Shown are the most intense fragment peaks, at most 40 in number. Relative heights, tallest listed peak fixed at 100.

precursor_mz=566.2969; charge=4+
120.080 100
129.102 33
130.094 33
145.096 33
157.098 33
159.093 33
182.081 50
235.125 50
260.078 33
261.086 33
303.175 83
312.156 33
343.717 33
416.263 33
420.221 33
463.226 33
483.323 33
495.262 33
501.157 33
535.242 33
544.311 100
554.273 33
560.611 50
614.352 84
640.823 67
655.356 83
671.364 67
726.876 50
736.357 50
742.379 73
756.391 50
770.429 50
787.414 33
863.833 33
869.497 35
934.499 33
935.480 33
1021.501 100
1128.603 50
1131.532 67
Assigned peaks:
* 120.080 = F immonium
* 544.311 = y4
* 1021.501 = y8
* 614.352 = b6
* 303.175 = y2
* 655.356 = y5-NH3
* 770.429 = b8
* 1128.603 = b12
* 869.497 = b9
* 129.102 = a2
* 157.098 = b2
* 416.263 = y3
Ranked matches:
* VGKETVVGVSGDISDFQQIQR: highly likely
Explained intensity: 40%; Precursor neutral mass: 2261.158 Da; Residues whose order the peaks leave open: V1-G2, K3-V6, V7-G8, S10-D12, S14-Q17, Q20-R21

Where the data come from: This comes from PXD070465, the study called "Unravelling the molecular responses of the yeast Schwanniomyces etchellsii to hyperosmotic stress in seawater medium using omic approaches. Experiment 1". Sample conditions: organism: Schwanniomyces etchellsii; strain: CECT 11406; material: yeast cells. Digestion protease: trypsin. The spectra were recorded on TripleTOF 6600+.